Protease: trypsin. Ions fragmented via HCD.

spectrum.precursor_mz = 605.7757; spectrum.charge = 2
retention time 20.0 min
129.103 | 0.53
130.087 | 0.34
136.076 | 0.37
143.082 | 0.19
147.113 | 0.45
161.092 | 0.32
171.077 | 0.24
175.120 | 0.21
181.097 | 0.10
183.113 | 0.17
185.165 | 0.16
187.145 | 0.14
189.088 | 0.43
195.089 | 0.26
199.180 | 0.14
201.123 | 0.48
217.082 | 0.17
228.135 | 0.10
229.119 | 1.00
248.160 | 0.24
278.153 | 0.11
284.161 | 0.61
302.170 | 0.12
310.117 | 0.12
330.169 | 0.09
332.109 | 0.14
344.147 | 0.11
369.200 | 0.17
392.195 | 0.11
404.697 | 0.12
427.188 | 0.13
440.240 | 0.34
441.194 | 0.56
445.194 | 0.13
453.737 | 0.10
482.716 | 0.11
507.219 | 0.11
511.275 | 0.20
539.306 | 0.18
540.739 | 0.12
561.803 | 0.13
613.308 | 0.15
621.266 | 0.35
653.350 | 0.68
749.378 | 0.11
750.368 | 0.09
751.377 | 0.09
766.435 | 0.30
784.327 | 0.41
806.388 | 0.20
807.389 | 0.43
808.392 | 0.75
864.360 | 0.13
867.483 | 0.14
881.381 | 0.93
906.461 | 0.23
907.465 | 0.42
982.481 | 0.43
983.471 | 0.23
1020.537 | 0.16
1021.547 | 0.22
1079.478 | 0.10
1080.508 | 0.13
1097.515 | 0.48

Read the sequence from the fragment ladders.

Converting the precursor at m/z 605.7757 (2+) to neutral mass gives 1209.537 Da.

y ions read from the C-terminal end; the starting point is water plus a proton (19.018):
y1 147.113: +128.095 = K
y2 278.153: +131.040 = M
y3 392.195: +114.042 = N
y4 507.219: +115.024 = D
y5 621.266: +114.047 = N
y6 784.327: +163.061 = Y
y7 881.381: +97.054 = P
End of the y ladder to MH+: 329.16 = a stretch of undetermined residues

The b series is read from the N-terminus and starts from a proton (1.007):
b2 229.119: +228.112 = maybe D + L/I, or E + V, or M + P; order not shown
b3 330.169: +101.050 = T

Together the steps give [228.112]TPYNDNMK, with each open stretch written as its mass.

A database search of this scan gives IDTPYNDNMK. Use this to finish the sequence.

ID weighs 228.111, for the gap of 228.112.
Its calculated mass is 1209.534 Da, and the precursor gives 1209.537.

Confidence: 99%
Fragment annotation:
mz,ion
147.113,y1 +K
278.153,y2 +M
392.195,y3 +N
507.219,y4 +D
621.266,y5 +N
784.327,y6 +Y
881.381,y7 +P
441.194,y7++
229.119,b2 +ID
330.169,b3 +T
129.103,y1-H2O
130.087,y1-NH3
864.360,y7-NH3
482.716,y8-H2O++
201.123,a2
302.170,a3
136.076,immonium Y
Probably mixed in: IDDTLNVAGHR, charge 2, m/z 605.81; its peaks: y1 175.120, b3 344.147, y3 369.200, b4 445.194, y5 539.306, y6 653.350, y7 766.435, y8 867.483